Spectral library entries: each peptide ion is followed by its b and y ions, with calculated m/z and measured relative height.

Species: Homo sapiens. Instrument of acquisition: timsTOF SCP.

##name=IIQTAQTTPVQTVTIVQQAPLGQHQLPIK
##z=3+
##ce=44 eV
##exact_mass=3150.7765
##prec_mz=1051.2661
ProductMz | RelativeIntensity | ion
355.234 | 806 | b3
357.250 | 972 | y3
456.282 | 623 | b4
470.334 | 999 | y4
527.319 | 843 | b5
565.838 | 568 | y10++
601.356 | 871 | y11++
655.377 | 843 | b6
729.415 | 706 | y13++
756.425 | 587 | b7
857.473 | 660 | b8
1053.594 | 834 | b10
1130.668 | 385 | y10
1148.163 | 752 | y21++
1198.687 | 990 | y22++
1249.210 | 880 | y23++
1313.240 | 779 | y24++
1457.822 | 376 | y13
1482.816 | 83 | b14

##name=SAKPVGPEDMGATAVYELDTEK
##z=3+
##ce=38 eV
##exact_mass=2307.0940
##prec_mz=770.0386
ProductMz | RelativeIntensity | ion
377.203 | 477 | y3
449.214 | 999 | y7++
656.814 | 395 | b14++
734.357 | 574 | y6
881.436 | 500 | b9
897.420 | 500 | y7
996.488 | 500 | y8
1067.526 | 380 | y9

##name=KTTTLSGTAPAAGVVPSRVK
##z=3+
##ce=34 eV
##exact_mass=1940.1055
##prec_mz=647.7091
ProductMz | RelativeIntensity | ion
331.198 | 991 | b3
515.282 | 940 | b11++
540.830 | 847 | y11++
586.367 | 762 | y5
685.436 | 880 | y6
689.383 | 178 | b7
805.965 | 999 | y17++
841.525 | 313 | y8
861.468 | 889 | b9
983.600 | 830 | y10
1080.652 | 593 | y11

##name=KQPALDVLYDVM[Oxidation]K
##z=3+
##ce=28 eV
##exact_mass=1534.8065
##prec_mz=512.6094
ProductMz | RelativeIntensity | ion
257.161 | 839 | b2
294.148 | 219 | y2
392.699 | 999 | y6++
425.251 | 387 | b4
508.244 | 700 | y4
538.335 | 416 | b5
653.362 | 678 | b6
671.307 | 379 | y5
752.430 | 707 | b7
784.391 | 846 | y6

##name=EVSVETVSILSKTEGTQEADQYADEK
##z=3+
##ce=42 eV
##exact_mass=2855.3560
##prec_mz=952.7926
ProductMz | RelativeIntensity | ion
276.155 | 428 | y2
316.150 | 546 | b3
391.182 | 496 | y3
415.219 | 577 | b4
462.219 | 416 | y4
470.206 | 453 | y8++
544.261 | 527 | b5
625.283 | 465 | y5
645.309 | 410 | b6
649.281 | 670 | y11++
677.792 | 540 | y12++
742.313 | 496 | y13++
744.377 | 335 | b7
753.341 | 670 | y6
780.412 | 639 | b15++
856.884 | 819 | y15++
868.368 | 273 | y7
894.965 | 428 | b17++
900.400 | 366 | y16++
939.405 | 254 | y8
956.942 | 372 | y17++
959.486 | 614 | b18++
995.005 | 552 | b19++
1057.000 | 999 | y19++
1068.448 | 410 | y9
1106.534 | 583 | y20++
1144.610 | 292 | b11
1157.058 | 769 | y21++
1196.507 | 397 | y10
1221.580 | 310 | y22++
1297.554 | 391 | y11

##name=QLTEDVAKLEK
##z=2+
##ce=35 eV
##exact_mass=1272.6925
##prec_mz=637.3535
ProductMz | RelativeIntensity | ion
242.150 | 858 | b2
343.198 | 631 | b3
389.239 | 698 | y3
517.334 | 415 | y4
588.372 | 999 | y5
686.336 | 339 | b6
687.440 | 547 | y6
757.373 | 613 | b7
802.467 | 716 | y7
931.509 | 226 | y8
1032.557 | 547 | y9
1127.594 | 848 | b10

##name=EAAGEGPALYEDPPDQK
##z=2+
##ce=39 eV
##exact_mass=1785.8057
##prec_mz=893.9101
ProductMz | RelativeIntensity | ion
272.124 | 146 | b3
329.146 | 80 | b4
390.198 | 84 | y3
458.188 | 354 | b5
487.251 | 139 | y4
515.210 | 508 | b6
584.304 | 999 | y5
612.262 | 56 | b7
683.299 | 291 | b8
699.331 | 337 | y6
796.384 | 299 | b9
828.373 | 464 | y7
959.447 | 89 | b10
991.437 | 352 | y8
1088.490 | 78 | b11
1104.521 | 104 | y9
1175.558 | 76 | y10
1203.516 | 122 | b12
1272.611 | 215 | y11
1300.569 | 87 | b13
1329.632 | 140 | y12
1515.696 | 111 | y14

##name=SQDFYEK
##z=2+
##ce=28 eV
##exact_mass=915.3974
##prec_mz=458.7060
ProductMz | RelativeIntensity | ion
276.155 | 432 | y2
331.125 | 563 | b3
439.219 | 999 | y3
478.193 | 339 | b4
586.287 | 315 | y4
701.314 | 459 | y5
829.373 | 127 | y6

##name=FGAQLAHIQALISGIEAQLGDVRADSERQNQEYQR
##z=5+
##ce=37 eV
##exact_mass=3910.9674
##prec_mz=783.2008
ProductMz | RelativeIntensity | ion
276.134 | 323 | b3
303.178 | 528 | y2
466.241 | 323 | y3
483.761 | 999 | b9++
519.280 | 598 | b10++
575.822 | 401 | b11++
632.364 | 479 | b12++
675.880 | 364 | b13++
725.373 | 197 | b7
726.827 | 553 | y11++
840.396 | 168 | y13++
966.516 | 471 | b9
1037.553 | 156 | b10
1067.568 | 508 | b21++
1407.774 | 295 | b14
1659.353 | 37 | b31++

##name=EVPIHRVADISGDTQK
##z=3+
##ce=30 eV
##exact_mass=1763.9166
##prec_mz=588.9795
ProductMz | RelativeIntensity | ion
229.118 | 311 | b2
275.171 | 290 | y2
326.171 | 262 | b3
376.219 | 390 | y3
451.764 | 191 | b8++
491.246 | 168 | y4
509.277 | 191 | b9++
548.267 | 184 | y5
595.312 | 341 | y11++
635.299 | 212 | y6
663.842 | 775 | y12++
720.384 | 280 | y13++
748.384 | 199 | y7
768.910 | 999 | y14++
818.444 | 293 | y15++
934.448 | 275 | y9
1439.760 | 125 | y13

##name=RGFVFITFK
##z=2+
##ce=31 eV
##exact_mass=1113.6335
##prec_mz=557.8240
ProductMz | RelativeIntensity | ion
294.181 | 557 | y2
395.229 | 655 | y3
460.267 | 535 | b4
508.313 | 486 | y4
607.335 | 999 | b5
720.419 | 557 | b6
821.467 | 480 | b7
901.518 | 491 | y7
968.535 | 448 | b8

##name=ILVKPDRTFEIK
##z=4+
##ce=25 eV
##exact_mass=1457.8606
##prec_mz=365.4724
ProductMz | RelativeIntensity | ion
260.197 | 664 | y2
389.239 | 692 | y3
503.272 | 782 | y8++
567.319 | 999 | y9++
616.854 | 797 | y10++
1005.536 | 203 | y8
1133.631 | 321 | y9

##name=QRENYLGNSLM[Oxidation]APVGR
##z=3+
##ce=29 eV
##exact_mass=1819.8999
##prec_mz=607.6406
ProductMz | RelativeIntensity | ion
331.209 | 664 | y3
346.162 | 908 | b5++
402.704 | 286 | b6++
428.262 | 810 | y4
488.236 | 685 | b8++
499.299 | 950 | y5
528.253 | 468 | b4
646.334 | 622 | y6
647.335 | 482 | y12++
691.316 | 776 | b5
704.356 | 999 | y13++
759.418 | 608 | y7
804.400 | 405 | b6
861.421 | 468 | b7
975.464 | 335 | b8
1017.515 | 196 | y10
1393.653 | 342 | b12

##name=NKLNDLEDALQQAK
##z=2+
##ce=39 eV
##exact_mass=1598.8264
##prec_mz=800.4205
ProductMz | RelativeIntensity | ion
243.145 | 963 | b2
356.229 | 856 | b3
470.272 | 758 | b4
474.267 | 919 | y4
585.299 | 999 | b5
587.351 | 749 | y5
658.388 | 722 | y6
698.383 | 598 | b6
773.415 | 535 | y7
827.426 | 277 | b7
902.458 | 776 | y8
942.453 | 348 | b8
1015.542 | 285 | y9
1126.574 | 348 | b10
1244.612 | 678 | y11
1357.696 | 606 | y12